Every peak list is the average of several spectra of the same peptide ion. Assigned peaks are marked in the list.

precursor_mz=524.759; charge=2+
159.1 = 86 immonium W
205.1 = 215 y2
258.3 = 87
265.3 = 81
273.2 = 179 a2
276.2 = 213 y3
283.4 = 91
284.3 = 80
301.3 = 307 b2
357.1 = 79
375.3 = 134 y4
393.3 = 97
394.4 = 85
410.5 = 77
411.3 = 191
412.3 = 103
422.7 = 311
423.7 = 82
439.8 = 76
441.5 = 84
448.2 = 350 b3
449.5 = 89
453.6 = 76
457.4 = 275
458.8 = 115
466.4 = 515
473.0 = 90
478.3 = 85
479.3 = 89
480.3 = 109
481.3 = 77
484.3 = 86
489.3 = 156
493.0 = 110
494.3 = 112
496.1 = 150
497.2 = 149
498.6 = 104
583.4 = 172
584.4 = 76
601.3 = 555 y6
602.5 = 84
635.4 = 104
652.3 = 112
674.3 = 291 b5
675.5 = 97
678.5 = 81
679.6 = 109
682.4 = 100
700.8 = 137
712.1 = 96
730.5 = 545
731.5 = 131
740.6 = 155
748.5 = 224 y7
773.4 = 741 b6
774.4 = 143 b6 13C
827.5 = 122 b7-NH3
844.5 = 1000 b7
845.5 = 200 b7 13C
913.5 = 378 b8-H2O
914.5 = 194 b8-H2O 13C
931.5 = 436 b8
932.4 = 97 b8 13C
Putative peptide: NWFPEVASV, probability 0.99
Chemical formula: C50H69N11O14; Monoisotopic mass: 1047.5025 Da; Share of listed intensity explained: 50%; Source protein: ERO1-like protein 2 (ero12, Q9Y7P1)

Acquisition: Sample organism: Schizosaccharomyces pombe. Acquired with CID fragmentation. MS2 resolution: low (0.5 m/z tolerance).